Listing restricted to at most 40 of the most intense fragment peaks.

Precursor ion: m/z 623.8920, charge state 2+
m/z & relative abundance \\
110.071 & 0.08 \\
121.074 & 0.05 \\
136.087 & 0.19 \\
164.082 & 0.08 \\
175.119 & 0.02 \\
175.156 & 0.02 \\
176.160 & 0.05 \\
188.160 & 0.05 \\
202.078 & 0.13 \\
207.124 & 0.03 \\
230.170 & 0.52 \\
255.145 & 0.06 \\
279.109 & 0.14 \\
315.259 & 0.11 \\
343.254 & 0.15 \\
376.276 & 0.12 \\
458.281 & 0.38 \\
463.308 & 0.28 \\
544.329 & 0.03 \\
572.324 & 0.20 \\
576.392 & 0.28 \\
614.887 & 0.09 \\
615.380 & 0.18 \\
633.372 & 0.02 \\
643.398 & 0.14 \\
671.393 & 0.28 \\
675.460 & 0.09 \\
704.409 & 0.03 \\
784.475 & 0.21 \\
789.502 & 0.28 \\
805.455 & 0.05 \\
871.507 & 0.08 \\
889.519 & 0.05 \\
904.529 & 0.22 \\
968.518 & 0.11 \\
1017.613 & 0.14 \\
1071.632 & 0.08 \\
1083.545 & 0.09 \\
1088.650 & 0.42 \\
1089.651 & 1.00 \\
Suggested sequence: [TMT6plex]-LN[Deamidated]NVISK[TMT6plex]
Estimated probability: 0.65
Lower-ranked matches: [TMT6plex]-LN[Deamidated]NVLSK[TMT6plex] [0.30]
Measured neutral mass: 1245.769 Da
Peak identities, taking the likeliest candidate:
y1: 376.276
y2: 463.308
y3: 576.392
y4: 675.460
y5: 789.502
y6: 904.529
b1: 343.254
b2: 458.281
b3: 572.324
b4: 671.393
b5: 784.475
b6: 871.507
a1: 315.259
a3: 544.329
a4: 643.398
precursor-18^2+: 614.887
precursor-17^2+: 615.380
intact tag: 230.170

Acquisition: The material is from Chryseobacterium sp. P567. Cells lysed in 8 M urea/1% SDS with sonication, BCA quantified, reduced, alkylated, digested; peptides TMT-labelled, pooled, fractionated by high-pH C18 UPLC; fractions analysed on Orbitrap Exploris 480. Protease for the digest: trypsin. The measurements used Orbitrap Exploris 480 as the mass spectrometer and HCD for fragmentation.